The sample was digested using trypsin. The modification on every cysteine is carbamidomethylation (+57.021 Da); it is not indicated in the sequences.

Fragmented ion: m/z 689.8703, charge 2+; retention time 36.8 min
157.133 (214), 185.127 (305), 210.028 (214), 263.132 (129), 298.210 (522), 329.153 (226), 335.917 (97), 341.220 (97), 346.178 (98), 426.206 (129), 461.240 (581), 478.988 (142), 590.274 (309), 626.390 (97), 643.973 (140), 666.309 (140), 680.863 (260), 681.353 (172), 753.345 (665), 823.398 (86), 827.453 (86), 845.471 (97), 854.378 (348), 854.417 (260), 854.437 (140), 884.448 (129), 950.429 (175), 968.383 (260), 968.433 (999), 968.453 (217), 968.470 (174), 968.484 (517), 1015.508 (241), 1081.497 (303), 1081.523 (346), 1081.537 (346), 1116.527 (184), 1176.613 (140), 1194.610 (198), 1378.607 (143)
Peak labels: 157.133 a2, 185.127 b2, 298.210 b3, 461.240 y4, 626.390 b6, 680.863 prec-H2O 2+, 681.353 prec-NH3 2+, 753.345 y6, 854.417 y7, 950.429 y8-H2O, 968.453 y8, 1081.523 y9, 1176.613 y10-H2O, 1194.610 y10
Candidate sequences: {"AIIINTYEGQTR": "99%"}
Modified residues: none
Calculated monoisotopic mass: 1377.7252 Da
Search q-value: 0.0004
Order not shown by the fragments: A1-I2, Y7-E8, G9-R12